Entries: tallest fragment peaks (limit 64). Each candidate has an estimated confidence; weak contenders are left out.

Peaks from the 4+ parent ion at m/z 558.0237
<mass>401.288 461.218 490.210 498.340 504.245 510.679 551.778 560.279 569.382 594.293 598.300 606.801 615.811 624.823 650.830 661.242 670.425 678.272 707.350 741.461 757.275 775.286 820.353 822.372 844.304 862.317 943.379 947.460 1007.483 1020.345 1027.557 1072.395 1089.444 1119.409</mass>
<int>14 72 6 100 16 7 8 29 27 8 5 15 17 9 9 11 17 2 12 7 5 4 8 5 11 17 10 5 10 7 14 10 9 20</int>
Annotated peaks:
401.29: y3+ +LLR
498.34: y4+ +P
569.38: y5+ +A
670.43: y6+ +T
741.46: y7+ +A
1027.56: y11+
661.24: b6+
775.29: b7+ +N
862.32: b8+ +S
1089.44: b10+ +VQ
757.28: b7-H2O+
844.30: b8-H2O+
943.38: b9-H2O+
Sequence: SSSLDFNSVQLGGGDATAPLLR, carrying an aluminium ion in place of three protons (+23.958 Da) at an undetermined site (prob. 40%); alternatively something unlisted (prob. 60%)
Precursor neutral mass: 2228.066 Da

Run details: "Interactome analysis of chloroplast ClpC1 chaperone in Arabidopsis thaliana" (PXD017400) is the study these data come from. Sample from Arabidopsis thaliana. Experimental condition: material: rosette leaf, StrepTactin affinity eluate. The enzyme used for digestion was trypsin. Source instrument: Q Exactive.